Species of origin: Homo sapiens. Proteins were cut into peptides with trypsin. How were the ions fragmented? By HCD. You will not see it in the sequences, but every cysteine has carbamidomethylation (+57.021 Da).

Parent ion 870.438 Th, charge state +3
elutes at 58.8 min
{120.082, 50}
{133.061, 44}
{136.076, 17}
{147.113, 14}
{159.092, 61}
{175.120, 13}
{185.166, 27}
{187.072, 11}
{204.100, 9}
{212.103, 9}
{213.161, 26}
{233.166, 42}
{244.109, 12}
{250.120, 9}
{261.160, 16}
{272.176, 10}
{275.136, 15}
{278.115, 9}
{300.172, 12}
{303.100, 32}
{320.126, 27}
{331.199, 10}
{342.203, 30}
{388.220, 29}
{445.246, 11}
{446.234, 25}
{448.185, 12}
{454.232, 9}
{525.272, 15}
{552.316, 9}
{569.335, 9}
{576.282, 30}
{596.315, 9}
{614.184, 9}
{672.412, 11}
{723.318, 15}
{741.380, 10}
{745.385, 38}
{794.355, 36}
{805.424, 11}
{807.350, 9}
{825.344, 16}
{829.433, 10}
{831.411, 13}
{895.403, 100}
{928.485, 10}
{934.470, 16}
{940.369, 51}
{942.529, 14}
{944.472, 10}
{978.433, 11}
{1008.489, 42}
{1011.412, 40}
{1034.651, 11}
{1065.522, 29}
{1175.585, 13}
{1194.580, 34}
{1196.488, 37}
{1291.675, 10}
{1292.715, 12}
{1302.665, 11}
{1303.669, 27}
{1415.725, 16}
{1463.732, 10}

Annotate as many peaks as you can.
147.113 = y1 +K, 331.199 = y3 +PS, 388.220 = y4 +G, 445.246 = y5 +G, 576.282 = y6 +M, 723.318 = y7 +M[+15.9949], 794.355 = y8 +A, 895.403 = y9 +T, 1008.489 = y10 +I, 261.160 = b2 +FL, 1415.725 = b13, 831.411 = y9-CH4SO, 233.166 = a2, 212.103 = internal GGP, 320.126 = internal TAM[+15.9949], 120.082 = imm F, 136.076 = imm Y, 159.092 = imm W

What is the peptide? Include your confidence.
FLTNAYDIGHAVIWITAM[+15.9949]MGGPSK
ID confidence: 95%

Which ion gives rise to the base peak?
That's y9 at m/z 895.403, in other words the last 9 residues (TAMMGGPSK), charge 1+.

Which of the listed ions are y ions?
y1, y3, y4, y5, y6, y7, y8, y9 and y10.